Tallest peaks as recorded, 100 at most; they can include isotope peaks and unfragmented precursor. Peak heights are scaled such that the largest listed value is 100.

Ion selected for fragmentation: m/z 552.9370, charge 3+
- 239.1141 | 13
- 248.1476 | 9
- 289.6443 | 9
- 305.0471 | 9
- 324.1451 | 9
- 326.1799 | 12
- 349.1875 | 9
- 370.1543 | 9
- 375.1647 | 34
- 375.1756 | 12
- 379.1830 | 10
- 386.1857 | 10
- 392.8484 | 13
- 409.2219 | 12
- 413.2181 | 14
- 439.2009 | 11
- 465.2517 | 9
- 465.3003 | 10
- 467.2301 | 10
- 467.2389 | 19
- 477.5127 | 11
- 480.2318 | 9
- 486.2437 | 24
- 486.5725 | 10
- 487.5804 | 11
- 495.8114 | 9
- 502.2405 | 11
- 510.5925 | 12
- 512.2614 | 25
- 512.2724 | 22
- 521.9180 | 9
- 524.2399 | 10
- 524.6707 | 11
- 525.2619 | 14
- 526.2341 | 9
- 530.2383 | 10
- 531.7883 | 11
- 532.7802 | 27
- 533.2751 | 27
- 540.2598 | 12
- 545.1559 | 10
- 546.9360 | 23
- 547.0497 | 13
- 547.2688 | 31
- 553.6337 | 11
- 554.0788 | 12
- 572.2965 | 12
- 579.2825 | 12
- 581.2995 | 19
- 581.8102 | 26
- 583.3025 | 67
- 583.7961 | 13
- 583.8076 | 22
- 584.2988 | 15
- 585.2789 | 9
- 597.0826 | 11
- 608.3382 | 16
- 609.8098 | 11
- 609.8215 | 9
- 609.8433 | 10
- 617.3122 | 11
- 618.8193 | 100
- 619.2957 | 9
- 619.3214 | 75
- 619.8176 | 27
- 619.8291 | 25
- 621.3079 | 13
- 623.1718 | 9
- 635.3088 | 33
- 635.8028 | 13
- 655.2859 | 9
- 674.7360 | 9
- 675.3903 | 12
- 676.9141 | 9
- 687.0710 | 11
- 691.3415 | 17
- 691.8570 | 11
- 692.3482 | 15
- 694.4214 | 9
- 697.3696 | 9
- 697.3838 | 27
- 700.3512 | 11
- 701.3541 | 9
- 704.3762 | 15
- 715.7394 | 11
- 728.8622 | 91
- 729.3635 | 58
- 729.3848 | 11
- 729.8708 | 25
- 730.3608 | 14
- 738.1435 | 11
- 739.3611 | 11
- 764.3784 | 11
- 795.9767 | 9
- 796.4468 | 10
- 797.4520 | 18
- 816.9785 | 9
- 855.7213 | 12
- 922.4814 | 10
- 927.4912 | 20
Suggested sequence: EAGYATHMVGKWHLG
Estimated probability: 99%
Alternatives: -
Elemental formula: C75H109N21O20S; Precursor error: +0.8 ppm; Explained intensity: 44%; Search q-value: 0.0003; Neutral mass: 1655.789 Da
Peak assignments:
mz,ion
618.8193,y11++
728.8622,y13++
619.3214,y11++ isotope
583.3025,y10++
729.3635,y13++ isotope
547.2688,p-NH3+++
532.7802,y9++
619.8176,y11++ 2nd isotope
697.3838,y6
512.2614,y4
729.8708,y13++ 2nd isotope
486.2437,y13+++
546.9360,p-H2O+++
583.8076,y10++ isotope
927.4912,y8
467.2389,y12+++
691.3415,y12-H2O++
326.1799,y3
764.3784,y14++
609.8098,y11-H2O++
700.3512,y12++
796.4468,y7
349.1875,y6++
370.1543,internal THM

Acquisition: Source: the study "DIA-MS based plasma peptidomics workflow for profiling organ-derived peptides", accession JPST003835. Derived from Mus musculus. Experimental condition: material: hippocampus; extract: endogenous peptide extract. The peptides were analyzed without enzymatic digestion. The instrument was timsTOF HT.